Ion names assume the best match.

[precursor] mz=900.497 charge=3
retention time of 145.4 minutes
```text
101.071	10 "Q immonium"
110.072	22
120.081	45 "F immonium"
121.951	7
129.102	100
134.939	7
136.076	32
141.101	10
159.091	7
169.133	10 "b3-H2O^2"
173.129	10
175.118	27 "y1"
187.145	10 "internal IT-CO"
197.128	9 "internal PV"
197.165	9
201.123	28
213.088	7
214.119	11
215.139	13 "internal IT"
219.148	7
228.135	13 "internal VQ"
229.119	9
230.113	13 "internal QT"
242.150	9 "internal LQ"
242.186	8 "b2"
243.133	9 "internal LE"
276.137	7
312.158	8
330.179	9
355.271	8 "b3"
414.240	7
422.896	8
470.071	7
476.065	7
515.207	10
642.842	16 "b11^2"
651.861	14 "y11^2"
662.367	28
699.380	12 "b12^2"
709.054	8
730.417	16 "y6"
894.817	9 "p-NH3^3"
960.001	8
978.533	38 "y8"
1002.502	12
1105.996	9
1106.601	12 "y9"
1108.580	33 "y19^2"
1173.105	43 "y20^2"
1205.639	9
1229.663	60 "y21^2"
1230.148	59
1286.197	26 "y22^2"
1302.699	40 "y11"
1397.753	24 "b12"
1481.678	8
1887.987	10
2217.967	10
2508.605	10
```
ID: KLLEGEEN[+0.9840]RITIPVQTFSNLQIR (0.75)
Observed mass: 2698.469 Da

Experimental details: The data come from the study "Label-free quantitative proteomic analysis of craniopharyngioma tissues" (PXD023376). The material is from Homo sapiens. Label-free proteomic comparison of the two craniopharyngioma subtypes, adamantinomatous (ACP) and papillary (PCP), using frozen tumor tissue. Six ACP and six PCP tumors were each analysed by single-run LC-MS/MS to find subtype-associated protein changes. Sample conditions: material: tumor tissue; clinical group: adamantinomatous craniopharyngioma. Digested with trypsin. Mass spectrometer: Q Exactive Plus. Fragmentation method: HCD.